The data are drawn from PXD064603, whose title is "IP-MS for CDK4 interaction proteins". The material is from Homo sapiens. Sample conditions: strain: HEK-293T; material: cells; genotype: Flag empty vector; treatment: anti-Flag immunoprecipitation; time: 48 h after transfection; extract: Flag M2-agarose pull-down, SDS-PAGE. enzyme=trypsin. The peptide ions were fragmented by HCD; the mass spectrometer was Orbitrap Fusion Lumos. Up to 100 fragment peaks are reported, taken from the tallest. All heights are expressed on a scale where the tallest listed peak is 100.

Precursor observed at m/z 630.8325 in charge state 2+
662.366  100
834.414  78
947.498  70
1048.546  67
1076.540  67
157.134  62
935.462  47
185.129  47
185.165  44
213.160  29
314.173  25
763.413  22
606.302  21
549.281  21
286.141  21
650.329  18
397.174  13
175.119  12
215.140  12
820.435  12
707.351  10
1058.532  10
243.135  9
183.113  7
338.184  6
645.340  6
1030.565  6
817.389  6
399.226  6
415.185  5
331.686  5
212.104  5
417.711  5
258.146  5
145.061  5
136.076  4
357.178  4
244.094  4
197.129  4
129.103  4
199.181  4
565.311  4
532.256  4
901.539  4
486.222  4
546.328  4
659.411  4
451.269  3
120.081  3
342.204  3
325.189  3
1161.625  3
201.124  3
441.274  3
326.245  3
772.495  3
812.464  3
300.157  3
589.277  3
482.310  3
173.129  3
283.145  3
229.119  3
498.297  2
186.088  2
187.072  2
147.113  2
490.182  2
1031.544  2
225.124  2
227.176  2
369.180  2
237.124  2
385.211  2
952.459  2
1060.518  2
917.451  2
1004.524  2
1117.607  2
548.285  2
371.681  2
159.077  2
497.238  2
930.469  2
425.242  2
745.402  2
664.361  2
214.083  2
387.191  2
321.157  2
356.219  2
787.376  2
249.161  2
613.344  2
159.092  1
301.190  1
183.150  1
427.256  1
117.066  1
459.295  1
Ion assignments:
175.12,y1+ +R
338.18,y2+ +Y
451.27,y3+ +L
565.31,y4+ +N
662.37,y5+ +P
331.69,y5++
834.41,y6+ +D[+57.0215]
417.71,y6++
947.50,y7+ +L
1076.54,y8+ +E
185.13,b2+ +AL
314.17,b3+ +E
427.26,b4+ +L
321.16,y2-NH3+
548.29,y4-NH3+
645.34,y5-NH3+
817.39,y6-NH3+
930.47,y7-NH3+
1058.53,y8-H2O+
157.13,a2+
212.10,internal PN
215.14,internal LE-CO
225.12,internal LE-H2O
243.14,internal LE
258.15,internal LD[+57.0215]-CO
286.14,internal LD[+57.0215]
325.19,internal PNL
356.22,internal LEL
397.17,internal ELD[+57.0215]-H2O
415.19,internal ELD[+57.0215]
497.24,internal LD[+57.0215]PN
136.08,immonium Y
Likeliest peptide: ALELD[+57.0215]PNLYR (good)
Modifications: carbamidomethylation on D5; Formula: C56H89N15O18; Explained intensity: 57%; Backbone bonds with an ion: 8 of 9; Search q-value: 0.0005; Neutral mass: 1259.650 Da; Order not fixed by the main ion series: A1-L2